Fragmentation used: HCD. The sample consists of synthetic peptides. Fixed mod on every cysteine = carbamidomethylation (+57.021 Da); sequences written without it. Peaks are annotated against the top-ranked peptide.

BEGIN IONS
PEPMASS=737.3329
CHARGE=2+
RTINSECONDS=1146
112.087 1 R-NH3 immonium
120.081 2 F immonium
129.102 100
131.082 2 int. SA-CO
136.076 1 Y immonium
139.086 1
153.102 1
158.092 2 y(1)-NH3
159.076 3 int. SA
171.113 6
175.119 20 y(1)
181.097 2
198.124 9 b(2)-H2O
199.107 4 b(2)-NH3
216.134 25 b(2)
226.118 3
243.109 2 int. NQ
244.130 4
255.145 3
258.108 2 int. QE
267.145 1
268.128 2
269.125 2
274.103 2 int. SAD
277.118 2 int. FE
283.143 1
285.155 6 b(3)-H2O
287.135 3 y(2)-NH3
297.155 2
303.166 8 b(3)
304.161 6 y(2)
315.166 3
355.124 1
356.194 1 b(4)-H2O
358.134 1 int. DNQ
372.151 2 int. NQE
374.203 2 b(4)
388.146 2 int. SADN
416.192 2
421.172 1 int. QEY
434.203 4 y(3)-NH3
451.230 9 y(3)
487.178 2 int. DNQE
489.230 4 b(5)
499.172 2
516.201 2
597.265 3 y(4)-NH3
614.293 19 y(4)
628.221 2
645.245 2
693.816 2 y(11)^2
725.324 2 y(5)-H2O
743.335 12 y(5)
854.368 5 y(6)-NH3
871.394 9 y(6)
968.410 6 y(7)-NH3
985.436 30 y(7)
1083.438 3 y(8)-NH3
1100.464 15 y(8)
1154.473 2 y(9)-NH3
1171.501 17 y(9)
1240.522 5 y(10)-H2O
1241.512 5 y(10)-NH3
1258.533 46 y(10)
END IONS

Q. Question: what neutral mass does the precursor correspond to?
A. Applying (m/z − 1.00728) × 2 yields 1472.651 Da.

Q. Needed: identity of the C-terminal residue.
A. R, arginine.

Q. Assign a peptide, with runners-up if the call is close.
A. SKSADNQEYFER (confidence 99%)

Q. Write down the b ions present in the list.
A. b2, b3, b4 and b5.

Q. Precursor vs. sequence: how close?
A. The deviation from the calculated m/z of 737.3339 is -1.3 ppm.